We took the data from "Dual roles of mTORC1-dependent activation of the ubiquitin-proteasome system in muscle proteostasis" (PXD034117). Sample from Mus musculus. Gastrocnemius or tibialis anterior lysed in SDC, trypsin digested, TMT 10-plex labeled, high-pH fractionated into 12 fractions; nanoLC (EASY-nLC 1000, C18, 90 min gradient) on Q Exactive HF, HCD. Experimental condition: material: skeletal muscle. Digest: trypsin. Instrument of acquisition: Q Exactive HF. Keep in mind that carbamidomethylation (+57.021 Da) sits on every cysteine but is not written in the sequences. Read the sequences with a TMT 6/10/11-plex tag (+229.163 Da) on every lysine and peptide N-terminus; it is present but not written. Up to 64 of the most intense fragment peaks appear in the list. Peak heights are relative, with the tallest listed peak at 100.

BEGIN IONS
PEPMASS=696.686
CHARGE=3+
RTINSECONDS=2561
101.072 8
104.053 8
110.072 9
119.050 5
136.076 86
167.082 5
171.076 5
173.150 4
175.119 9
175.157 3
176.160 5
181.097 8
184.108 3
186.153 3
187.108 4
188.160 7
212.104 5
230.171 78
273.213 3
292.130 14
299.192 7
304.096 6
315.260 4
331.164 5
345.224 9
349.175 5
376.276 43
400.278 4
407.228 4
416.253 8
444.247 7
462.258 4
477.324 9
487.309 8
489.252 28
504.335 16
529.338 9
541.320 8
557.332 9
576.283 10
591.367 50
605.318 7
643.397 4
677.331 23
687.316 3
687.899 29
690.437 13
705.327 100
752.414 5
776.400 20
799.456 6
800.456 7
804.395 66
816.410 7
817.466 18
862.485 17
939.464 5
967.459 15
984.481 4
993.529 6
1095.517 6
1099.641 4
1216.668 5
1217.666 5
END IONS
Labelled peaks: 101.07 (immonium Q), 104.05 (immonium M), 136.08 (immonium Y), 187.11 (internal VS), 230.17 (cleaved tag), 292.13 (internal YQ), 304.10 (internal MGD), 376.28 (y1), 487.31 (y2-NH3), 489.25 (b3), 504.34 (y2), 576.28 (b4), 591.37 (y3), 677.33 (a5), 687.32 (b5-H2O), 690.44 (y4), 705.33 (b5), 776.40 (a6), 804.40 (b6), 862.49 (y6), 939.46 (a7), 967.46 (b7), 993.53 (y7), 1095.52 (b8)
First choice: SGDSEVYQMGDVSQK
Certainty: very high, 99%
Modifications: only the fixed ones | Monoisotopic mass: 2087.0247 Da | Share of listed intensity explained: 70% | From protein: Single-stranded DNA-binding protein, mitochondrial (Ssbp1, Q9CYR0) | Species: Mus musculus | Order not shown by the fragments: S1-D3, G10-D11